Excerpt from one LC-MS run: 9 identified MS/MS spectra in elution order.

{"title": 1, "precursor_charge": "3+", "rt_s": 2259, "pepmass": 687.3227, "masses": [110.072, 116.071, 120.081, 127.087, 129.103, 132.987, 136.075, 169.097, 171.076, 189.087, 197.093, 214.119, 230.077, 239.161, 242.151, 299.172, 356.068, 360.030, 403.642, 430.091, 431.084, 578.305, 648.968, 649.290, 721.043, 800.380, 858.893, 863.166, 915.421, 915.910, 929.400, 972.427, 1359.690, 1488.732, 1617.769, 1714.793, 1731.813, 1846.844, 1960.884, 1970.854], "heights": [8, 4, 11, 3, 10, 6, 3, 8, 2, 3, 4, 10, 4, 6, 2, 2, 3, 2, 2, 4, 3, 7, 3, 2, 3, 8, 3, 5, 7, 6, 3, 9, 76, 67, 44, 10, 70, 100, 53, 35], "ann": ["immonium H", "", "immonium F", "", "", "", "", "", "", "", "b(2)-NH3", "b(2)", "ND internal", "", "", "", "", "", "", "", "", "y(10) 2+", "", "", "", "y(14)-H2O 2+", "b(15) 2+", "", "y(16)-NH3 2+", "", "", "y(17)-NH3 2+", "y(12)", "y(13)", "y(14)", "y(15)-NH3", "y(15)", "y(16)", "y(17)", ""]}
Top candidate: VNDNEEGFFSARGHRPLD (probable)

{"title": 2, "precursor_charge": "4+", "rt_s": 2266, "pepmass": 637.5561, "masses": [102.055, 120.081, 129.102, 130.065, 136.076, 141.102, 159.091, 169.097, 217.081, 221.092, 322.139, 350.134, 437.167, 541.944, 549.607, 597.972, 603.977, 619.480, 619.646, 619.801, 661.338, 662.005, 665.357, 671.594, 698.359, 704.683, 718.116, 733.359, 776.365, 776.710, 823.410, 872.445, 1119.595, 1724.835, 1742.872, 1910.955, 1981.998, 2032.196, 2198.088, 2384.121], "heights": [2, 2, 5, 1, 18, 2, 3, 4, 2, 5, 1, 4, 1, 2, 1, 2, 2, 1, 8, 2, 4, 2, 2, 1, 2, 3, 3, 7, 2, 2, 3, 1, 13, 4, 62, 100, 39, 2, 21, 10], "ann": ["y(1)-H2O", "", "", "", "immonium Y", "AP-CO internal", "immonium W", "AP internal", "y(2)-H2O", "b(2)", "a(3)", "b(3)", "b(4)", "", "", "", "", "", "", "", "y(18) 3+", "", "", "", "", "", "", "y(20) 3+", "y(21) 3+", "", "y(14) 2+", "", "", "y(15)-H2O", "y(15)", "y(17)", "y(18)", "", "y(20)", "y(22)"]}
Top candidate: YGESEAPAPPGPGTRWPYRSRDT (probable)

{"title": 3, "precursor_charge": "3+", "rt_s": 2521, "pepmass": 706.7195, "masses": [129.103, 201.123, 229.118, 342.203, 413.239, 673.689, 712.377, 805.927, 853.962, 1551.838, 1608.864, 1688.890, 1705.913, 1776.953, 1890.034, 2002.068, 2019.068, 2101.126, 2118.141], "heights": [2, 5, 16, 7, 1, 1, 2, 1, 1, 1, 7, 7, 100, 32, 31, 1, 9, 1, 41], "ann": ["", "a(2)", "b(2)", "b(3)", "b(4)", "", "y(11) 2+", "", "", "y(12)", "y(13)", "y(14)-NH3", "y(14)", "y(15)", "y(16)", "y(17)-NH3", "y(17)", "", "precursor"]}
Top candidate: VELAPGKFQLVAENRRYQ (probable)

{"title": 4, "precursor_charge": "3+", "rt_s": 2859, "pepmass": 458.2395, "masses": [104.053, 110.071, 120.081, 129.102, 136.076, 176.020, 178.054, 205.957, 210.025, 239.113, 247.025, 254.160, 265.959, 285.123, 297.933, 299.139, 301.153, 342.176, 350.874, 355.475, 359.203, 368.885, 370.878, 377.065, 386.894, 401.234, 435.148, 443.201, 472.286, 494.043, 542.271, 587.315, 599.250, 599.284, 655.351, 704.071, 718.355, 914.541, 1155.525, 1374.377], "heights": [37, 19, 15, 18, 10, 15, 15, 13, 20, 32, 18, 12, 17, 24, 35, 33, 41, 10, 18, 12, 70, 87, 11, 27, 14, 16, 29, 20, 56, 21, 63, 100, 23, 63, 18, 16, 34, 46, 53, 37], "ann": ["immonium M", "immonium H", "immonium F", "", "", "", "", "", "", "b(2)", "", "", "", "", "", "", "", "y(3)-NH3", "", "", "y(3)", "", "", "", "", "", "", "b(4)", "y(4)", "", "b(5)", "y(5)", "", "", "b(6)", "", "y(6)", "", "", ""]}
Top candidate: THFGVLMDLPRS (secure)

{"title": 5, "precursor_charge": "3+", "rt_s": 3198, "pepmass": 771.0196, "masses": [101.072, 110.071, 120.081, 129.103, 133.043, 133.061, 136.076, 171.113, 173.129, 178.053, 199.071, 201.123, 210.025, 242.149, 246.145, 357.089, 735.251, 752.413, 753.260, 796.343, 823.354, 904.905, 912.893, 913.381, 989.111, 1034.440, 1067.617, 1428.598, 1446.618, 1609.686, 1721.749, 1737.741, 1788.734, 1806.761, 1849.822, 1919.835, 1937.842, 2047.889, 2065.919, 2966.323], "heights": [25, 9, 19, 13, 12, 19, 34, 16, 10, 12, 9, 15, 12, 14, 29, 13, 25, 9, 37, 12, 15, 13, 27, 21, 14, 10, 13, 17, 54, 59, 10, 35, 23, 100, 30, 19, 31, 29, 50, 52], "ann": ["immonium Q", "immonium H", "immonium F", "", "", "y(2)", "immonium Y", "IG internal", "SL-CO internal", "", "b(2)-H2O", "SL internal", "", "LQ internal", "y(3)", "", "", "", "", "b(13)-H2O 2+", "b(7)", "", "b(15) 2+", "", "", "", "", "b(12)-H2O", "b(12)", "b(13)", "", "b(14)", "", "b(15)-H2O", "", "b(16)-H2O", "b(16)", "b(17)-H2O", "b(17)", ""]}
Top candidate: ESPKEHDPFTYDYQSLQIGG (probable)

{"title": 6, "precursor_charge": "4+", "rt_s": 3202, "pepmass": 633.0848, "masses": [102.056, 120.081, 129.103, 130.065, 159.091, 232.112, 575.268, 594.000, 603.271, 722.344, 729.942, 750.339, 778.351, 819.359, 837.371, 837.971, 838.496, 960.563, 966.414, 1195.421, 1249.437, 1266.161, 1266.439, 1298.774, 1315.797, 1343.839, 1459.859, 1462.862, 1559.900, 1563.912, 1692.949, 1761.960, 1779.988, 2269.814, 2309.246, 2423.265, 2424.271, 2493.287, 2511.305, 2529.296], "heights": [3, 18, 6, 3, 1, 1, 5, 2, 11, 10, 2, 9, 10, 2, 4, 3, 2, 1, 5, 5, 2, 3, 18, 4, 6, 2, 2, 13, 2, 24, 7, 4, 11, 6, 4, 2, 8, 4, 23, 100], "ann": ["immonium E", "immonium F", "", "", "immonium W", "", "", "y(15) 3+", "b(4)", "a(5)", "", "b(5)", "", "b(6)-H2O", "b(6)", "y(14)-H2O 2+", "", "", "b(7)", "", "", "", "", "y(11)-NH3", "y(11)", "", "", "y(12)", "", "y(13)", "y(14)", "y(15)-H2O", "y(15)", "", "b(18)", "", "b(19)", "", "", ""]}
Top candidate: MREWFSETFQKVKEKLKIDS (probable)

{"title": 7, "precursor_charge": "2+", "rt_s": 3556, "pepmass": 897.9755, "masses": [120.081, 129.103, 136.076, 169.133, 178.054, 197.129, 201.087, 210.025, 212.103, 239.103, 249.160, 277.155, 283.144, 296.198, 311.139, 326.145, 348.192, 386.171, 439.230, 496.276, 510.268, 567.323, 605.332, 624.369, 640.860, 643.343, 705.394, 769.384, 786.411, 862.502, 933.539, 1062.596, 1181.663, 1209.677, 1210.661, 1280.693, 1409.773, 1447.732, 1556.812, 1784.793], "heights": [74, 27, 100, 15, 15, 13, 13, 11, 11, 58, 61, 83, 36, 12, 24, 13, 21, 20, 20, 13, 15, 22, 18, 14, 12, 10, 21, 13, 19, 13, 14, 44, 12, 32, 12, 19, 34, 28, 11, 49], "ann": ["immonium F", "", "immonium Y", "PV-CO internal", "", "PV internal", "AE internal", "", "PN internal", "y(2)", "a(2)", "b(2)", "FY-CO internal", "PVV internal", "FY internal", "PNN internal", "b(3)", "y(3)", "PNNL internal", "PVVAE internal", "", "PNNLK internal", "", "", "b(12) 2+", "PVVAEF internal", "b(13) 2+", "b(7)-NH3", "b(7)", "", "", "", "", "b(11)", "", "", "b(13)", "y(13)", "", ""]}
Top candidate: YLAPNNLKPVVAEFYG (probable)

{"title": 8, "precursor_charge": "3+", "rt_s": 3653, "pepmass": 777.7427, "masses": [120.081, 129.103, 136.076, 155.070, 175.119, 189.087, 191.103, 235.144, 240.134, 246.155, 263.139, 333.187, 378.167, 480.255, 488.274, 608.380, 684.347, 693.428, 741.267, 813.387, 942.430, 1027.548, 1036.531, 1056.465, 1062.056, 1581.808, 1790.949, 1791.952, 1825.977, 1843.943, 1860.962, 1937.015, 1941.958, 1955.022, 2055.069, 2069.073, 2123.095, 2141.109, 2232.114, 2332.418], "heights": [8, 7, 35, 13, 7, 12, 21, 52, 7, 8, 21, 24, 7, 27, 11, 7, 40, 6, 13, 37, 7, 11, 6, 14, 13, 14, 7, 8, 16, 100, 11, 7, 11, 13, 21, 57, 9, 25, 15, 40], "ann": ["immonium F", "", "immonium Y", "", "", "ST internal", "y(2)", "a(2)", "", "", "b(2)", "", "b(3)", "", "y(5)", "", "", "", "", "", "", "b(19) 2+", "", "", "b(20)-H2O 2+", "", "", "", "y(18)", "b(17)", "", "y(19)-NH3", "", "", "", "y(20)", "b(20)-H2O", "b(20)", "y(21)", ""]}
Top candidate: VYDQSATALHFLGRVANPLSTA (probable)

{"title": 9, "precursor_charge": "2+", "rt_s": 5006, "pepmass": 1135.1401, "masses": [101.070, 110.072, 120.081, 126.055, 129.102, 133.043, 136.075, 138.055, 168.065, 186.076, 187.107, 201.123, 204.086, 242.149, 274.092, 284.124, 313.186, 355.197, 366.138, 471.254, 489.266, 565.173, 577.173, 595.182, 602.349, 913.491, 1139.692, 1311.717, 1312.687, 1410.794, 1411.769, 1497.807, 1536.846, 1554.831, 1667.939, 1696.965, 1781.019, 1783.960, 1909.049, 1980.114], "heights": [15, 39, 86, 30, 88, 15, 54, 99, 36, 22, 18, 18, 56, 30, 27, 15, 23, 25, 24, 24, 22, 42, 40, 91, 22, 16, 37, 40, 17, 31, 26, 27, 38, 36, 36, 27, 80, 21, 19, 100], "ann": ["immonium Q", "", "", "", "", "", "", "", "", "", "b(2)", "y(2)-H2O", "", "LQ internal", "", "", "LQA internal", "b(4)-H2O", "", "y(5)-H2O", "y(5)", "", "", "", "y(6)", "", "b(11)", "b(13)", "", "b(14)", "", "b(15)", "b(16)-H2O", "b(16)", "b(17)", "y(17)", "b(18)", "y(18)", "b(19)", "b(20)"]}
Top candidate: SVSVLSPSRLLGDVSGILQAASL (secure)

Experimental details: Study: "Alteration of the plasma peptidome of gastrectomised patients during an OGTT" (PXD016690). The sample was taken from Homo sapiens. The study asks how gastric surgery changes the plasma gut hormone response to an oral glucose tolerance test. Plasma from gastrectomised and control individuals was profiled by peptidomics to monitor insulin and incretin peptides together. Digestion protocol: none (no protease). Measured on Q Exactive.